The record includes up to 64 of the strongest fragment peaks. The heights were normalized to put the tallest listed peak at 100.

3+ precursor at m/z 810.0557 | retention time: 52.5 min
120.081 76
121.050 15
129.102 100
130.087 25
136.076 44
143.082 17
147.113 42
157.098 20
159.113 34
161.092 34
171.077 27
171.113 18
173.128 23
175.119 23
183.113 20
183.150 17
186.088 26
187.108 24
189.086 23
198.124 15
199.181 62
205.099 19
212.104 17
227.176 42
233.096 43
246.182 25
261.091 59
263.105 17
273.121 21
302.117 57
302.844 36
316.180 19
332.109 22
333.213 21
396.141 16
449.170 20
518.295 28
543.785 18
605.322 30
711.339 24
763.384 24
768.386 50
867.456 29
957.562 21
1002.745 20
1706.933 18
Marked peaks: 129.102 = y1-H2O | 120.081 = imm. F | 302.117 = b3-H2O | 768.386 = y7 | 136.076 = imm. Y | 147.113 = y1 | 161.092 = a2 | 605.322 = y6 | 867.456 = y8 | 518.295 = y5 | 171.077 = b2-H2O | 130.087 = y1-NH3 | 246.182 = y2 | 711.339 = int. PLDRDN | 189.086 = b2 | 273.121 = int. SGQ | 333.213 = y3 | 449.170 = b4
Best candidate: STMEFPLDRDNPGTVYSGQSVK [0.90]
Formula: C104H162N28O37S; Calculated monoisotopic mass: 2427.1376 Da; Cleavages seen: 9 of 21; From protein: ribonuclease T1 (NFIA_023550, A1D5F1); Stretches of unproven order: S1-T2, M3-E4, F5-T14, G18-Q19

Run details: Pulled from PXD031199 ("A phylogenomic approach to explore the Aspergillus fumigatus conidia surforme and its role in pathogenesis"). Sample conditions: material: conidial surface peptides (trypsin shaving); medium: potato dextrose agar. Digestion of the proteins employed trypsin. Instrument used: Q Exactive HF.